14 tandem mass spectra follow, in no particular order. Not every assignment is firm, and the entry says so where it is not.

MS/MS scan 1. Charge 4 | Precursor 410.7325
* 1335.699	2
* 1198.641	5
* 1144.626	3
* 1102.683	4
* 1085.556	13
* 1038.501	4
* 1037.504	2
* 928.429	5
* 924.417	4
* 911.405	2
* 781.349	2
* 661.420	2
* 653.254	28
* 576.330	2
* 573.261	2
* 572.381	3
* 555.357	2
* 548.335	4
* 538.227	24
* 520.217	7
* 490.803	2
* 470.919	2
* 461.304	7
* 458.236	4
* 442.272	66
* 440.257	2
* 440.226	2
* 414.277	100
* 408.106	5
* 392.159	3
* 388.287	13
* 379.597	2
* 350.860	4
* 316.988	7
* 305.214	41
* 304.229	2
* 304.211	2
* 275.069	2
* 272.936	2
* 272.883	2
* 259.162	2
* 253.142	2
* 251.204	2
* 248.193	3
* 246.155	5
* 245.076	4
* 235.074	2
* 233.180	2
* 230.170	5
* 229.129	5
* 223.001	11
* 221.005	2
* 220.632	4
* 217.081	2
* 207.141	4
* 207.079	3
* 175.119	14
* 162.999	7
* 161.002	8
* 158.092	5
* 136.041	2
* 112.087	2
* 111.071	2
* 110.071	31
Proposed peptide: [TMTpro]-HLK[TMTpro]DEM[Dioxidation]AR (confidence 0.90)
Calculated monoisotopic mass: 1638.9009 Da
Mass error: +0.0 ppm
Order not fixed by the main ion series: E5-M6
Fragment assignments:
110.071 imm(H)
112.087 imm(R-NH3)
158.092 y(1)-NH3
175.119 y(1)
207.079 internal M[Dioxidation]A-CO
217.081 internal DE-CO
229.129 y(2)-NH3
235.074 internal M[Dioxidation]A
245.076 internal DE
246.155 y(2)
305.214 whole tag
392.159 y(3)-NH3
408.106 internal DEM[Dioxidation]
414.277 a(1)
442.272 b(1)
520.217 y(4)-H2O
538.227 y(4)
548.335 internal K[TMTpro]D
555.357 b(2)
653.254 y(5)
661.420 internal LK[TMTpro]D
1085.556 y(6)
1102.683 b(4)
1198.641 y(7)

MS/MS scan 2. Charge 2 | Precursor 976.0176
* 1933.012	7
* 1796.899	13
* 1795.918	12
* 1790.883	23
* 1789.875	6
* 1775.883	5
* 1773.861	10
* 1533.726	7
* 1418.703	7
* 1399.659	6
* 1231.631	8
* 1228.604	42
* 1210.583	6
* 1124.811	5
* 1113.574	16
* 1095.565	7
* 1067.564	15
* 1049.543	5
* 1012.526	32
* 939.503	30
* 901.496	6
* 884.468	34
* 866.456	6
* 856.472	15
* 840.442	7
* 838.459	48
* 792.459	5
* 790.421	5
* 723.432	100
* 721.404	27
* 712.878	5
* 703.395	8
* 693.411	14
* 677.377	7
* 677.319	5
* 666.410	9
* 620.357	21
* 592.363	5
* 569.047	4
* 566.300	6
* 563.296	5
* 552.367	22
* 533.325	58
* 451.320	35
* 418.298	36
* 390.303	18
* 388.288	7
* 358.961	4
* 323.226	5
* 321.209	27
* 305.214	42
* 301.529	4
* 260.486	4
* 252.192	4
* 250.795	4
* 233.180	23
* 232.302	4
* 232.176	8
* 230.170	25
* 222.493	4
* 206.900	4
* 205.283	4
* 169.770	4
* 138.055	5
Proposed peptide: [TMTpro]-LDSTYQTN[Deamidated]GNTK[TMTpro] (confidence 0.99)
Calculated monoisotopic mass: 1950.0191 Da
Mass error: +0.8 ppm
Order not fixed by the main ion series: none
Fragment assignments:
305.214 whole tag
390.303 a(1)
418.298 b(1)
451.320 y(1)
533.325 b(2)
552.367 y(2)
592.363 a(3)
620.357 b(3)
666.410 y(3)
693.411 a(4)
703.395 b(4)-H2O
721.404 b(4)
723.432 y(4)
838.459 y(5)
856.472 a(5)
866.456 b(5)-H2O
884.468 b(5)
939.503 y(6)
1012.526 b(6)
1067.564 y(7)
1095.565 b(7)-H2O
1113.574 b(7)
1210.583 b(8)-H2O
1228.604 b(8)
1399.659 b(10)
1418.703 y(10)
1533.726 y(11)

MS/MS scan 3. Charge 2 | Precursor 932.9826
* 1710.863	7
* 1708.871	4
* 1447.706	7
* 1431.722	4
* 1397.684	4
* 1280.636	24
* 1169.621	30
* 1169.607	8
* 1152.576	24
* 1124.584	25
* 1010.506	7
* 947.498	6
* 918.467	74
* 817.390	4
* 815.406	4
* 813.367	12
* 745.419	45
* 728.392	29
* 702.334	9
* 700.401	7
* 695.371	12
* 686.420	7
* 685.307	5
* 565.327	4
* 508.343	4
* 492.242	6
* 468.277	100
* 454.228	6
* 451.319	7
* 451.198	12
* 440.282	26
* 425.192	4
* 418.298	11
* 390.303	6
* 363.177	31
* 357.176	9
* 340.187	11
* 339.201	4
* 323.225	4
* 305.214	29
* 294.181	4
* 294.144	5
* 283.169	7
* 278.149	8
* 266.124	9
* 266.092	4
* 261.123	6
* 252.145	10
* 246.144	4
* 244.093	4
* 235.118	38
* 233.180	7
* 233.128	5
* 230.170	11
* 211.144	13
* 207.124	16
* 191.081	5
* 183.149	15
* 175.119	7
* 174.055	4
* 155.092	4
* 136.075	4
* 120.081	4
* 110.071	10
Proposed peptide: [TMTpro]-YPYW[Trp->Kynurenin]PHQPIENL (confidence 0.90)
Calculated monoisotopic mass: 1863.9480 Da
Mass error: +1.4 ppm
Order not fixed by the main ion series: P5-H6, P8-E10, N11-L12
Fragment assignments:
110.071 imm(H)
136.075 imm(Y)
183.149 internal PI-CO
207.124 internal PH-CO
211.144 internal PI
233.128 internal PY-CO
235.118 internal PH
244.093 internal EN
246.144 y(2)
261.123 internal PY
266.124 internal HQ
305.214 whole tag
339.201 internal QPI
340.187 internal PIE
357.176 y(3)-H2O
363.177 internal PHQ
425.192 internal W[Trp->Kynurenin]PH
440.282 a(1)
451.198 internal PYW[Trp->Kynurenin]
454.228 internal PIEN
468.277 b(1)
565.327 b(2)
685.307 internal PYW[Trp->Kynurenin]PH
695.371 y(6)-H2O
700.401 a(3)
728.392 b(3)
813.367 internal PYW[Trp->Kynurenin]PHQ
918.467 b(4)
947.498 y(8)
1124.584 a(6)
1152.576 b(6)
1280.636 b(7)
1397.684 y(11)

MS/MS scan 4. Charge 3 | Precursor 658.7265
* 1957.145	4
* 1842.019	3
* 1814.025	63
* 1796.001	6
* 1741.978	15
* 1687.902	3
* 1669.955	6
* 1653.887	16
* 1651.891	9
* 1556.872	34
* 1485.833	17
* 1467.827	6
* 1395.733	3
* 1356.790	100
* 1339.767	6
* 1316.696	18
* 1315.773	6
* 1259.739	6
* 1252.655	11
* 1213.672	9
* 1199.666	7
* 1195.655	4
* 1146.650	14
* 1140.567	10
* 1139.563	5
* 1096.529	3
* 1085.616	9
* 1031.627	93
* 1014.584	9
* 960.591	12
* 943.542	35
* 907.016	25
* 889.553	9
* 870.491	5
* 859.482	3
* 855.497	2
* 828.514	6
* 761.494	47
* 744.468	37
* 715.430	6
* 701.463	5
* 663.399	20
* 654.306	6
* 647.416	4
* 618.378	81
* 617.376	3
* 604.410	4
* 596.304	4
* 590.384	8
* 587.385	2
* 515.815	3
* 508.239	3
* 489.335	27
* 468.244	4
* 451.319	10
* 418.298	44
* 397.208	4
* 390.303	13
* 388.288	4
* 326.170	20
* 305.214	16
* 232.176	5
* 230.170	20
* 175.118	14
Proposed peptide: [TMTpro]-LAEPLDAAQPGK[TMTpro]R (confidence 0.99)
Calculated monoisotopic mass: 1973.1555 Da
Mass error: +1.1 ppm
Order not fixed by the main ion series: P10-K12
Fragment assignments:
175.118 y(1)
305.214 whole tag
326.170 internal PLD
390.303 a(1)
397.208 internal PLDA
418.298 b(1)
468.244 internal PLDAA
489.335 b(2)
587.385 internal PGK[TMTpro]
590.384 a(3)
596.304 internal PLDAAQ
618.378 b(3)
647.416 y(3)-NH3
715.430 b(4)
744.468 y(4)-NH3
761.494 y(4)
828.514 b(5)
889.553 y(5)
943.542 b(6)
960.591 y(6)
1014.584 b(7)
1031.627 y(7)
1085.616 b(8)
1146.650 y(8)
1195.655 b(9)-H2O
1213.672 b(9)
1259.739 y(9)
1339.767 y(10)-NH3
1356.790 y(10)
1467.827 y(11)-H2O
1485.833 y(11)
1556.872 y(12)

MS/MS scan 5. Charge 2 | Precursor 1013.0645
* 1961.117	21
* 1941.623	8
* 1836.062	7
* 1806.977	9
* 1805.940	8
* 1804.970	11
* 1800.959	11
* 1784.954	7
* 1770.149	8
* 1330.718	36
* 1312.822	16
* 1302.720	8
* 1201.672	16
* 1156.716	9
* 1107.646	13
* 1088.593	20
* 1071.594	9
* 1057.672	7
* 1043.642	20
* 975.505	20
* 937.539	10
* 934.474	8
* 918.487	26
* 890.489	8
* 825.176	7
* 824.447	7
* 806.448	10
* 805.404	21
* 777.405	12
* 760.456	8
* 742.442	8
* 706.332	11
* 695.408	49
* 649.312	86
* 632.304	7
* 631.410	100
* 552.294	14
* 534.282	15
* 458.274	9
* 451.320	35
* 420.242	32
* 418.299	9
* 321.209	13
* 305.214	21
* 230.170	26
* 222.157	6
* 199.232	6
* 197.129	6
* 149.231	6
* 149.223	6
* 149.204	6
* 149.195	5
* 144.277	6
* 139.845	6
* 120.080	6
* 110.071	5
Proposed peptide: [TMTpro]-DNN[Deamidated]GVIGLLEPM[Oxidation]K[TMTpro] (confidence 0.75); alternatively [TMTpro]-DNN[Deamidated]GVIGLLEP[Oxidation]MK[TMTpro] (confidence 0.20)
Fragment assignments under the best match:
305.214 whole tag
420.242 b(1)
451.320 y(1)
534.282 b(2)
631.410 y(3)-CH4SO
649.312 b(3)
695.408 y(3)
706.332 b(4)
760.456 y(4)-CH4SO
777.405 a(5)
805.404 b(5)
806.448 y(4)-H2O
824.447 y(4)
890.489 a(6)
918.487 b(6)
937.539 y(5)
975.505 b(7)
1043.642 y(7)-CH4SO
1088.593 b(8)
1107.646 y(7)
1201.672 b(9)
1302.720 a(10)
1312.822 y(10)-CH4SO
1330.718 b(10)

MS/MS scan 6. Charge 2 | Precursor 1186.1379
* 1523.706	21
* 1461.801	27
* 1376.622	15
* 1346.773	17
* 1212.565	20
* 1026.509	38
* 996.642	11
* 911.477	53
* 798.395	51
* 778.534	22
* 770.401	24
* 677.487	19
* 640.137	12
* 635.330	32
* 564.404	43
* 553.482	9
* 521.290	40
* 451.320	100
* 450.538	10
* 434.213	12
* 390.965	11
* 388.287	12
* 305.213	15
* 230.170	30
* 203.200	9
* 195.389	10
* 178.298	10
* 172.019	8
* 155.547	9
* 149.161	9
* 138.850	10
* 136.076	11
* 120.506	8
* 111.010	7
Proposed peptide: [TMTpro]-TDNYIN[Deamidated]GEYFATIIK[TMTpro] (confidence 0.90)
Calculated monoisotopic mass: 2370.2604 Da
Mass error: +0.3 ppm
Order not fixed by the main ion series: T1-D2, G7-E8, F10-A11
Fragment assignments:
136.076 imm(Y)
305.213 whole tag
451.320 y(1)
521.290 b(2)
564.404 y(2)
635.330 b(3)
677.487 y(3)
770.401 a(4)
778.534 y(4)
798.395 b(4)
911.477 b(5)
996.642 y(6)
1026.509 b(6)
1212.565 b(8)

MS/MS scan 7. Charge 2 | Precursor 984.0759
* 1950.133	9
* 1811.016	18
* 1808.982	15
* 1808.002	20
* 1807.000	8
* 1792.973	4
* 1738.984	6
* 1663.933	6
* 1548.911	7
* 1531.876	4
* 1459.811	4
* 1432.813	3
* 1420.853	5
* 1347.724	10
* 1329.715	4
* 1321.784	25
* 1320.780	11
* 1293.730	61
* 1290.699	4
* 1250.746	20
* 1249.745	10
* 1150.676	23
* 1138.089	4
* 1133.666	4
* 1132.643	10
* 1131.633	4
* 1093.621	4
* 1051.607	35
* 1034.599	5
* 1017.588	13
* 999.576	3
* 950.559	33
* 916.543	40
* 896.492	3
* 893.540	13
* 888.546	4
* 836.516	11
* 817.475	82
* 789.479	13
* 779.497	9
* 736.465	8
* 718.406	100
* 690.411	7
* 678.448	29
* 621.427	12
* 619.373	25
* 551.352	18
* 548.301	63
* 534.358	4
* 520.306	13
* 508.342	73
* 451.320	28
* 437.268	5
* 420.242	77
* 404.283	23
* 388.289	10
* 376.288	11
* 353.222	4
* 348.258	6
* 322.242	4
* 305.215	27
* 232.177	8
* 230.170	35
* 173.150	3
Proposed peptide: [TMTpro]-N[Deamidated]QVAVVTGGGTGIGK[TMTpro] (confidence 0.99)
Calculated monoisotopic mass: 1966.1344 Da
Mass error: +1.4 ppm
Order not fixed by the main ion series: none
Fragment assignments:
305.215 whole tag
420.242 b(1)
451.320 y(1)
508.342 y(2)
520.306 a(2)
548.301 b(2)
619.373 a(3)
621.427 y(3)
678.448 y(4)
690.411 a(4)
718.406 b(4)
779.497 y(5)
789.479 a(5)
817.475 b(5)
836.516 y(6)
888.546 a(6)
893.540 y(7)
916.543 b(6)
950.559 y(8)
999.576 b(7)-H2O
1017.588 b(7)
1051.607 y(9)
1131.633 b(9)
1150.676 y(10)
1249.745 y(11)
1320.780 y(12)
1459.811 b(13)

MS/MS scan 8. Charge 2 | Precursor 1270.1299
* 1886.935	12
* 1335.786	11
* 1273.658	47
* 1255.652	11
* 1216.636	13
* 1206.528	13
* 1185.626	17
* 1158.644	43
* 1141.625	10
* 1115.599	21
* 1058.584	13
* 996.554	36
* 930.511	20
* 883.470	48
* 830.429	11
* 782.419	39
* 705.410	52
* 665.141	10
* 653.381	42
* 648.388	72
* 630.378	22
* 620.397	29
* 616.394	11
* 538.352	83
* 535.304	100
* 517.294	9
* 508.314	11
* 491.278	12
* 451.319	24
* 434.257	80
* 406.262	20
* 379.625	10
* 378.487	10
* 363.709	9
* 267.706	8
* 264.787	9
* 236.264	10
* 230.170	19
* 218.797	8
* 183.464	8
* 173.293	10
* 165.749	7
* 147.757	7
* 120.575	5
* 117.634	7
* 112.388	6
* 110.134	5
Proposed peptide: [+304.2071]-ETIGPQQGC[+45.9877]GGYLTEDSK[+304.2071] with an M+2 precursor (confidence 0.90)
Fragment assignments:
406.262 a(1)
434.257 b(1)
451.319 y(1)
517.294 b(2)-H2O
535.304 b(2)
538.352 y(2)
620.397 a(3)
630.378 b(3)-H2O
648.388 b(3)
653.381 y(3)
705.410 b(4)
782.419 y(4)
883.470 y(5)
996.554 y(6)
1058.584 b(7)
1115.599 b(8)
1216.636 y(8)
1255.652 y(9)-H2O
1273.658 y(9)

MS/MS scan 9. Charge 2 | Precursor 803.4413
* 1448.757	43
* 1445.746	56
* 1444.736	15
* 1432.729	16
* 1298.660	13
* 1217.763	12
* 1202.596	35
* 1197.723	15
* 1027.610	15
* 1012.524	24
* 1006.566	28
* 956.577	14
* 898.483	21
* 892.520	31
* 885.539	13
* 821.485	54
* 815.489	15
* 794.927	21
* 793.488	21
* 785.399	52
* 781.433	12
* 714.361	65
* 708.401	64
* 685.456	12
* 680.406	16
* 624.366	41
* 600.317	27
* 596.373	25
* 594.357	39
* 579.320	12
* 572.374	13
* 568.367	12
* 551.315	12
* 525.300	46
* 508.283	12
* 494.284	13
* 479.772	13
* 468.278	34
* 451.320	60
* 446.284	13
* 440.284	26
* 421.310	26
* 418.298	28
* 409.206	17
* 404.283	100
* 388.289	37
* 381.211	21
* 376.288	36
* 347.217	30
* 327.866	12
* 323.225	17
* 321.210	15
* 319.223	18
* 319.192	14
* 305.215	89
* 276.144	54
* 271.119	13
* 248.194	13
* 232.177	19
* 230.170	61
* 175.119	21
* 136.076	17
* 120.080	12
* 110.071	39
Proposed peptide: [+304.2071]-VW[+3.9949]NLANC[+45.9877]K[+304.2071] (confidence 0.40)
Fragment assignments:
305.215 whole tag
376.288 a(1)
404.283 b(1)
451.320 y(1)
594.357 b(2)
600.317 y(2)
680.406 a(3)
708.401 b(3)
714.361 y(3)
785.399 y(4)
793.488 a(4)
794.927 prec-NH3 2+
821.485 b(4)
892.520 b(5)
898.483 y(5)
1006.566 b(6)
1012.524 y(6)
1202.596 y(7)

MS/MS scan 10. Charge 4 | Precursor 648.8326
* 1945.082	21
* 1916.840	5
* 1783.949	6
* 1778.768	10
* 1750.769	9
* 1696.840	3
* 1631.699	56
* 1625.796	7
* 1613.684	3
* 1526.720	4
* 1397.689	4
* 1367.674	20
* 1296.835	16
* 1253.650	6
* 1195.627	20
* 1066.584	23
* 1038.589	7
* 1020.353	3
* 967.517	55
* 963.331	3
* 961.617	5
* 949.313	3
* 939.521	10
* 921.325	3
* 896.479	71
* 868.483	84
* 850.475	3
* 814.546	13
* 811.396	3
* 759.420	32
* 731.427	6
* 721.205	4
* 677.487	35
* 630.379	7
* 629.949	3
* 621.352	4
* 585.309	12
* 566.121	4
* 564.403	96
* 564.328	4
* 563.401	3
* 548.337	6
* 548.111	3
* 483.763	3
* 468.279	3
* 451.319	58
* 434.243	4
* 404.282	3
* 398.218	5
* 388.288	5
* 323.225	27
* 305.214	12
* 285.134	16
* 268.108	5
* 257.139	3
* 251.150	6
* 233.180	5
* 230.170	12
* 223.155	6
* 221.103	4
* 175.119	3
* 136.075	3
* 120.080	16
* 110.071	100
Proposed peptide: [+304.2071]-Q[-17.0265]LTEHAVEGDC[+45.9877]DFHILK[+304.2071] (confidence 0.40)
Fragment assignments:
110.071 imm(H)
120.080 imm(F)
223.155 internal HI-CO
251.150 internal HI
257.139 internal FH-CO
285.134 internal FH
305.214 whole tag
398.218 internal FHI
451.319 y(1)
564.403 y(2)
630.379 b(3)
677.487 y(3)
731.427 a(4)
759.420 b(4)
814.546 y(4)
868.483 a(5)
896.479 b(5)
939.521 a(6)
961.617 y(5)
967.517 b(6)
1038.589 a(7)
1066.584 b(7)
1195.627 b(8)
1367.674 b(10)
1397.689 y(9)
1526.720 y(10)
1613.684 b(12)-H2O
1625.796 y(11)
1631.699 b(12)
1696.840 y(12)
1750.769 a(13)
1778.768 b(13)

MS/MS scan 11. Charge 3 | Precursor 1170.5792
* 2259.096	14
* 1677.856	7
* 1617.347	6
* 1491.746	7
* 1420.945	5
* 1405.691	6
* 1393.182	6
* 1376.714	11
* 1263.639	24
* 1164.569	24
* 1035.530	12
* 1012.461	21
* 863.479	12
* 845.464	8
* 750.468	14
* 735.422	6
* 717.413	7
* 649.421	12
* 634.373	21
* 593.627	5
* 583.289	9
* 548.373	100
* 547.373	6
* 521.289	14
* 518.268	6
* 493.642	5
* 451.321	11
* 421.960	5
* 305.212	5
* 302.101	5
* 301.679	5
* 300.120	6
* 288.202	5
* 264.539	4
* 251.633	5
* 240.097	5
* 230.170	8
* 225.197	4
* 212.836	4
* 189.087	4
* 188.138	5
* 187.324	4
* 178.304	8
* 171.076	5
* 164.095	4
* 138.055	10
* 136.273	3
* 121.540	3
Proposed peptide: [TMTpro]-TDLTQGDEVIDTTSEAGETSSTSETTPK[TMTpro] with an M+1 precursor (confidence 0.90)
Calculated monoisotopic mass: 3507.7085 Da
Order not fixed by the main ion series: T1-D2, G6-D7, T12-E24
Fragment assignments:
171.076 internal TS-H2O
189.087 internal TS
302.101 internal GDE
305.212 whole tag
451.321 y(1)
521.289 b(2)
548.373 y(2)
634.373 b(3)
649.421 y(3)
717.413 b(4)-H2O
735.422 b(4)
750.468 y(4)
845.464 b(5)-H2O
863.479 b(5)
1035.530 b(7)
1164.569 b(8)
1263.639 b(9)
1376.714 b(10)
1491.746 b(11)

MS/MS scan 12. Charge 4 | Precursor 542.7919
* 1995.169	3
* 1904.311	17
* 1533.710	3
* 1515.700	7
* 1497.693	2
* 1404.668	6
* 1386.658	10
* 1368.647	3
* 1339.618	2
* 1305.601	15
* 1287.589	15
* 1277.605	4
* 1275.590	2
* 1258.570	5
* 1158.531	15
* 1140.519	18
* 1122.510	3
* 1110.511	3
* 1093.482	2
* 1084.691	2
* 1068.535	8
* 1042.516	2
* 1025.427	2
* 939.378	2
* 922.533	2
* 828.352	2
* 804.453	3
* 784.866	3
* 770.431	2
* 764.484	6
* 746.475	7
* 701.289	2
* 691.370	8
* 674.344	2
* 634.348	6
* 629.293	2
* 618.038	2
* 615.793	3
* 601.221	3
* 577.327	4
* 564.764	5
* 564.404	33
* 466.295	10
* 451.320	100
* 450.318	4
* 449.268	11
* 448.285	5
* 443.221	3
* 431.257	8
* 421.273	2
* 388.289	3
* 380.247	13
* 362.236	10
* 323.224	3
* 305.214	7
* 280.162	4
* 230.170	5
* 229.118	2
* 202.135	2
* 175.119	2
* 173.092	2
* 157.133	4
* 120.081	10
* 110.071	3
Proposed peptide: [TMTpro]-GSQGGLSQDFVEALK[TMTpro] with an aluminium ion in place of three protons (+23.958 Da); the site is not settled (confidence 0.90)
Fragment assignments:
120.081 imm(F)
229.118 internal VE
305.214 whole tag
362.236 b(1)
421.273 a(2)
431.257 b(2)-H2O
449.268 b(2)
451.320 y(1)
564.404 y(2)
577.327 b(3)
634.348 b(4)
674.344 b(5)-NH3
691.370 b(5)
746.475 y(4)-H2O
764.484 y(4)
804.453 b(6)
1140.519 b(9)-H2O
1158.531 b(9)
1277.605 a(10)
1287.589 b(10)-H2O
1305.601 b(10)
1386.658 b(11)-H2O
1404.668 b(11)
1515.700 b(12)-H2O
1533.710 b(12)

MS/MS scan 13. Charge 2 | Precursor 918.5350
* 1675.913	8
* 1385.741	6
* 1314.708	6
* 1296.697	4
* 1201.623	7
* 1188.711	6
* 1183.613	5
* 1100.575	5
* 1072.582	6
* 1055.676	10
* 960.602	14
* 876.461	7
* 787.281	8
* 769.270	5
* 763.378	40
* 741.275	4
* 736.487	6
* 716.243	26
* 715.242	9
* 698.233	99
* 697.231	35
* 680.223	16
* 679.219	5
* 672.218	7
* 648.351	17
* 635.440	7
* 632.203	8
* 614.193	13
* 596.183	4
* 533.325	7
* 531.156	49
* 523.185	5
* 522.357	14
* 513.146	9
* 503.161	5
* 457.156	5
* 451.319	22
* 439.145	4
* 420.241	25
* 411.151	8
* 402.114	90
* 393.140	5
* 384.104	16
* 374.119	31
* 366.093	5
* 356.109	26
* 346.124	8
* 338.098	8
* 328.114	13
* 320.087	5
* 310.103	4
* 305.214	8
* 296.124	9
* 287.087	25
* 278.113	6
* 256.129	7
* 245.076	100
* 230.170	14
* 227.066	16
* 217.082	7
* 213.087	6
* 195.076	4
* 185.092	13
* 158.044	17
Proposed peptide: [TMTpro]-DIDDLE[Dehydrated]LTLAK[TMTpro] (confidence 0.90)
Calculated monoisotopic mass: 1835.0537 Da
Mass error: +0.9 ppm
Order not fixed by the main ion series: E6-L7
Fragment assignments:
305.214 whole tag
420.241 b(1)
451.319 y(1)
522.357 y(2)
533.325 b(2)
635.440 y(3)
648.351 b(3)
736.487 y(4)
763.378 b(4)
876.461 b(5)
960.602 y(6)
1055.676 y(7)-H2O
1072.582 a(7)
1100.575 b(7)
1183.613 b(8)-H2O
1188.711 y(8)
1201.623 b(8)
1296.697 b(9)-H2O
1314.708 b(9)
1385.741 b(10)

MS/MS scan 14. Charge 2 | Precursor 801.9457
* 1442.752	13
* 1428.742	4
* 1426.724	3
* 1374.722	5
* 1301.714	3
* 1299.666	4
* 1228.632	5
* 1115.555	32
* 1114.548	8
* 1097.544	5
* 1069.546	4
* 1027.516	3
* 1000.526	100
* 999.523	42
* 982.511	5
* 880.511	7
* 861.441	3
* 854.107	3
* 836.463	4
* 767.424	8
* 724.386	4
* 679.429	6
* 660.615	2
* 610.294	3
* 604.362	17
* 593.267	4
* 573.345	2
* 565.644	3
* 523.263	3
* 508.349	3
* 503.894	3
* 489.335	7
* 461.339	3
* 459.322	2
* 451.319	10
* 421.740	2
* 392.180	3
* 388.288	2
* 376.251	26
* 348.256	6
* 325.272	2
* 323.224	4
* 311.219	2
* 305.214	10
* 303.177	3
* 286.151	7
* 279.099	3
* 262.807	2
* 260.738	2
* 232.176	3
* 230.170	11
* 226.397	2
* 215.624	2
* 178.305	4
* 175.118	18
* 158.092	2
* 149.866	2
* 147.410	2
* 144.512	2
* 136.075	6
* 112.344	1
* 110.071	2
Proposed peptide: [TMTpro]-AIN[Deamidated]YLISGYQR (confidence 0.99)
Calculated monoisotopic mass: 1601.8738 Da
Mass error: +1.9 ppm
Order not fixed by the main ion series: G8-Y9
Fragment assignments:
136.075 imm(Y)
158.092 y(1)-NH3
175.118 y(1)
279.099 internal N[Deamidated]Y
286.151 y(2)-NH3
303.177 y(2)
305.214 whole tag
348.256 a(1)
376.251 b(1)
392.180 internal IN[Deamidated]Y
461.339 a(2)
489.335 b(2)
523.263 y(4)
593.267 y(5)-NH3
604.362 b(3)
610.294 y(5)
767.424 b(4)
836.463 y(7)
880.511 b(5)
999.523 y(8)
1114.548 y(9)

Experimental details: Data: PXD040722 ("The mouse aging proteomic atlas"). Sample organism: Mus musculus. The peptides result from digestion with trypsin. Tandem mass spectra were obtained on Orbitrap Fusion Lumos.